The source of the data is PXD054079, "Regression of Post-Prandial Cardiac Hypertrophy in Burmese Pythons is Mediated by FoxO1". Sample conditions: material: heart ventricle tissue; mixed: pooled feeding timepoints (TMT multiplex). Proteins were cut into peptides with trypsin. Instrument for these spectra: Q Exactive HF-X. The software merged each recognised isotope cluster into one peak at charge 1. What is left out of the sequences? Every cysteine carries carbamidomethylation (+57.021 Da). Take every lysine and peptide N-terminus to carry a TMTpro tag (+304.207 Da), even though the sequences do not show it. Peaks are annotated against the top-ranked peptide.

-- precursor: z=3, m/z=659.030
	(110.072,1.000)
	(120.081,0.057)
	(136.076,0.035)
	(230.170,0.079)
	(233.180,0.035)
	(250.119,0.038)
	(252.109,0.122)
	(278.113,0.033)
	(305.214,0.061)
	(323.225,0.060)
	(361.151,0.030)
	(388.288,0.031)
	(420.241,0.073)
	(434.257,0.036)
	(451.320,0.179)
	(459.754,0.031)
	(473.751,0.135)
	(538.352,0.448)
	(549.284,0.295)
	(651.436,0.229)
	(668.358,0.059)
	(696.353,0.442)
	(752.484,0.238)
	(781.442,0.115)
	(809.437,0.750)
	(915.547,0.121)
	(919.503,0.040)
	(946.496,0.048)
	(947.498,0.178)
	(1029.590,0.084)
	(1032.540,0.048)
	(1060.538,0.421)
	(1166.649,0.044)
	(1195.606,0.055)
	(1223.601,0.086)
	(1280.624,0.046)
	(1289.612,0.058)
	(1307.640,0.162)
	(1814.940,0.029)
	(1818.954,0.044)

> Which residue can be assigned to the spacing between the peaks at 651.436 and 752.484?
They sit 101.048 apart, and that matches threonine (T) (residue mass 101.048).

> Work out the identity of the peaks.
{"110.072": "H immonium", "120.081": "F immonium", "136.076": "Y immonium", "250.119": "int. NY-CO", "252.109": "int. HN", "278.113": "int. NY", "305.214": "tag ion", "434.257": "b1", "451.320": "y1", "473.751": "b5(2+)", "538.352": "y2", "549.284": "b2", "651.436": "y3", "668.358": "a3", "696.353": "b3", "752.484": "y4", "781.442": "a4", "809.437": "b4", "915.547": "y5", "946.496": "b5", "1029.590": "y6", "1032.540": "a6", "1060.538": "b6", "1166.649": "y7", "1195.606": "a7", "1223.601": "b7"}

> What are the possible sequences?
EDFLHNYTISK (99%)

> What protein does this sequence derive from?
Nebulin-related-anchoring protein (NRAP, A0A9F2R2M4), residues 167 to 177.

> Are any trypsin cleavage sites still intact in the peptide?
No missed cleavages.